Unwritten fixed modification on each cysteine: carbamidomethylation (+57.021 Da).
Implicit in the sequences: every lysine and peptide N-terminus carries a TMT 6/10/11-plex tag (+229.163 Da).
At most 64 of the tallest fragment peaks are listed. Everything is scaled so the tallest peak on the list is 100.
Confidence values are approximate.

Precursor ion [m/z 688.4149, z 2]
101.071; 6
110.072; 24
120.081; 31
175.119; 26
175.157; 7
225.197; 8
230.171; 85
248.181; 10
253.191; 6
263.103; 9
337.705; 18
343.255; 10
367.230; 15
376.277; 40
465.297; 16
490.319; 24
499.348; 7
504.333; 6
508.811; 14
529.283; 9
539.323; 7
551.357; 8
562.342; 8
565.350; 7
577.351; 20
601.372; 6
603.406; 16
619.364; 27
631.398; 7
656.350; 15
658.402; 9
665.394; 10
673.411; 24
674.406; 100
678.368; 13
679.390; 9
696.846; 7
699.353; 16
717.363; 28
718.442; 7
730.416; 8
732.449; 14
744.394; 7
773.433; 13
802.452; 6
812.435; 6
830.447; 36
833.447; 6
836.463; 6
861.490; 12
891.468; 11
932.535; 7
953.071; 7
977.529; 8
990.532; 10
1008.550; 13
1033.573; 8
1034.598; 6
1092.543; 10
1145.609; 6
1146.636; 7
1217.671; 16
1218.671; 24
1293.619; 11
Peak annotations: y(1) 376.277, y(2) 504.333, y(3) 603.406, y(4) 718.442, y(5) 833.447, y(7) 1033.573, b(1) 343.255, b(4) 658.402, b(5) 773.433, imm. Q 101.071, intact tag 230.171
Rank 1: LSLDDVQK (90%)
Modified residues: only the fixed ones | Formula: C55[13C]8H108N12[15N]2O19 | Calculated mass: 1374.8124 Da | Mass error: +2.0 ppm | Backbone bonds with an ion: 6 of 7 | From protein: Nipped-B protein (Nipbl, A0A0G2K0J4) | Location: 1002-1009 | Protein's organism: Rattus norvegicus | Precursor neutral mass: 1374.815 Da | Stretches of unproven order: S2-L3

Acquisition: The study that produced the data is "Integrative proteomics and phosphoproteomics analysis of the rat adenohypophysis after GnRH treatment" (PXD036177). The biological source of the sample is Rattus norvegicus. Adenohypophysis lysed in 8 M urea, reduced, alkylated, trypsin digested, TMT labelled, high-pH reverse-phase fractionated, IMAC phosphopeptide enrichment; EASY-nLC 1200 nanoLC coupled to Q Exactive HF-X, DDA, MaxQuant. Sample details: material: adenohypophysis; multiplexed conditions: negative control and GnRH (gonadorelin) treated. Peptides were generated by digestion with trypsin. How were the ions fragmented? By HCD.